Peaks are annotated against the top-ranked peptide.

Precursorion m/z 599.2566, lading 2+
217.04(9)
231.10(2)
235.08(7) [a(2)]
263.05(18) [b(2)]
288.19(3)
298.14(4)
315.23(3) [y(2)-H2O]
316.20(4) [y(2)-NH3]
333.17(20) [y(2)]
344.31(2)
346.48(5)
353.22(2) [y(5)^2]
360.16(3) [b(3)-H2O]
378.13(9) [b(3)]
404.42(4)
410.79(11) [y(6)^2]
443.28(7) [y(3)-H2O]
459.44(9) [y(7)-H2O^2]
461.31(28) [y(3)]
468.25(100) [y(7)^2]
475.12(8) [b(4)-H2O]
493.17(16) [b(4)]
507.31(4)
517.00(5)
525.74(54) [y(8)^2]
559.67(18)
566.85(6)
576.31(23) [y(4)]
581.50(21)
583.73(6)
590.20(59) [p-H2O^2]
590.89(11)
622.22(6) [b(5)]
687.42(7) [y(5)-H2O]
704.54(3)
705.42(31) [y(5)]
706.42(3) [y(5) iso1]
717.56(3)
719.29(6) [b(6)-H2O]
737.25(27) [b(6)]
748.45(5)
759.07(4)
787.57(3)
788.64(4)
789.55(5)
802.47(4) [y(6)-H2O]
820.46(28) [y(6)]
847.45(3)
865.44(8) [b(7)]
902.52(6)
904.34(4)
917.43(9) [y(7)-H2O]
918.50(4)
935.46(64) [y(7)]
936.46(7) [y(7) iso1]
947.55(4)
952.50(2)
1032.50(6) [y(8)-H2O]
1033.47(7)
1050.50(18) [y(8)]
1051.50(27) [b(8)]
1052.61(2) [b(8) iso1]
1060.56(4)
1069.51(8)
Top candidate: FDDDEDKWK
Certainty: confident
Mods: none; Mass error: +0.1 ppm; Intensity explained: 79%; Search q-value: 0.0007; Organism: Staphylococcus aureus; Precursor neutral mass: 1196.499 Da; Residues whose order the peaks leave open: none

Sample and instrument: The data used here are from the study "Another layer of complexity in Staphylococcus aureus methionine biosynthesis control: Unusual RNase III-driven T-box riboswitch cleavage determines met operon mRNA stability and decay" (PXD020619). Source organism: Staphylococcus aureus subsp. aureus str. Newman. The sample: strain: Newman; material: cells; medium: chemically defined medium without methionine; treatment: methionine addition after methionine deprivation; dose: 10 mM methionine. Protease used: trypsin. Expect fragment mass errors of up to 0.5 m/z.